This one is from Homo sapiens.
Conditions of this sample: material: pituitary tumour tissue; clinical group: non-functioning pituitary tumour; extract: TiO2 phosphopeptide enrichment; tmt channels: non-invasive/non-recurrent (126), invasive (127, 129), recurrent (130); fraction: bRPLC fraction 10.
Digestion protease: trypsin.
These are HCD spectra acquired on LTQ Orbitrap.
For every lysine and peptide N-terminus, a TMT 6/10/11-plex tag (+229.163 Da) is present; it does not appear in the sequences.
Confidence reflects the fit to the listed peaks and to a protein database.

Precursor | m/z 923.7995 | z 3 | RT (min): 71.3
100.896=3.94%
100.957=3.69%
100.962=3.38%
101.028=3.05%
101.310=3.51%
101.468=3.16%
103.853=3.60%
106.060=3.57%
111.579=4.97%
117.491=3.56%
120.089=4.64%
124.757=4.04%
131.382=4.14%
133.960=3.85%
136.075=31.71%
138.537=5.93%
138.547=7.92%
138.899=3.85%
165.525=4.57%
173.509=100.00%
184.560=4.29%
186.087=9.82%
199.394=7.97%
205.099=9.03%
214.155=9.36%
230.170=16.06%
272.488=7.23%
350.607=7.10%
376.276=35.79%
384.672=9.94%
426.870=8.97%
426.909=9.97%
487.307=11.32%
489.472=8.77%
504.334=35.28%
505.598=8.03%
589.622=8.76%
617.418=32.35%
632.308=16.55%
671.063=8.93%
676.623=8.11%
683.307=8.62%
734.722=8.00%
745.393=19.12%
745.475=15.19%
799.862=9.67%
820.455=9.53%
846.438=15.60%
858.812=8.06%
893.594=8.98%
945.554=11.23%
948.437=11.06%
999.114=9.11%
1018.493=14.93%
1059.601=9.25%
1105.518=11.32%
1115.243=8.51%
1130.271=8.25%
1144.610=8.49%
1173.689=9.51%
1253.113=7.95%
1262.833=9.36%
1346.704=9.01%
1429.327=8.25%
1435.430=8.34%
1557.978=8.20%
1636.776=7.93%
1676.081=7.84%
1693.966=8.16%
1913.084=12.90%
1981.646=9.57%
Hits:
1. SAEDLTDGSYDDVLNAEQLQK - near certain
PTMs: only the fixed ones
Formula: C112[13C]8H191N27[15N]2O45
Calculated monoisotopic mass: 2768.3758 Da
Bonds covered: 11 of 20
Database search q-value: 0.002
Fragment ions: immonium Y 136.075; whole tag 230.170; y1 376.276; y2-NH3 487.307; y2 504.334; y3 617.418; b4 632.308; b5 745.393; y4 745.475; b6 846.438; y6 945.554; b8 1018.493; y7 1059.601; b9 1105.518